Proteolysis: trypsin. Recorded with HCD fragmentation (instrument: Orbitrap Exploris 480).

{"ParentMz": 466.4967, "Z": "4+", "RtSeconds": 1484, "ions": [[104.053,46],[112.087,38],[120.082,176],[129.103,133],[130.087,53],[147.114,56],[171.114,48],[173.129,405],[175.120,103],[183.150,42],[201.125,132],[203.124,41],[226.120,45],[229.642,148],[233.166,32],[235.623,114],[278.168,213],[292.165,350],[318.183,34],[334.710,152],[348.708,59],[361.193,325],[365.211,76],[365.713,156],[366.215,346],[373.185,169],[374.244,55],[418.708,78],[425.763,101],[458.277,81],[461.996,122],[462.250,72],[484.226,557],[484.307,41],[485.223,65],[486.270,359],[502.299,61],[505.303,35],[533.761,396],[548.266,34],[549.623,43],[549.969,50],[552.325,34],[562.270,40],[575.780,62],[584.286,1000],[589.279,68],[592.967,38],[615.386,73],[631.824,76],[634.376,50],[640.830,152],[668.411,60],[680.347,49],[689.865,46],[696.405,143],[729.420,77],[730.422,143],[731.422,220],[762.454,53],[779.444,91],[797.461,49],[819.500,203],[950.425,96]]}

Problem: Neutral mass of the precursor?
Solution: It comes to 1861.958 Da, via (m/z − 1.00728) × 4.

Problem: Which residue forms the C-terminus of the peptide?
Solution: Arginine, R.

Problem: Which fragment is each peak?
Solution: 104.053 (immonium M) | 112.087 (immonium R-NH3) | 120.082 (immonium F) | 173.129 (internal-TV-CO) | 175.120 (y1) | 201.125 (internal-TV) | 292.165 (b5++) | 348.708 (b6++) | 361.193 (y5++) | 373.185 (b3) | 418.708 (y6++) | 458.277 (a4) | 461.996 (prec-H2O++++) | 462.250 (prec-H2O++++ isotope) | 484.226 (y7++) | 486.270 (b4) | 533.761 (y8++) | 575.780 (y9-NH3++) | 584.286 (y9++) | 631.824 (y10-H2O++) | 640.830 (y10++) | 668.411 (a6) | 680.347 (y11-H2O++) | 696.405 (b6) | 779.444 (b7-H2O) | 797.461 (b7) | 950.425 (y7-NH3)

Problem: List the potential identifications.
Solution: SERIPLTVMDFNRER (99%)

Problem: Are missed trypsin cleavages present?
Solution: The missed-cleavage count is 2, with no cut after R3 and R13.

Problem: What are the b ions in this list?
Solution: b3, b4, b5, b6 and b7.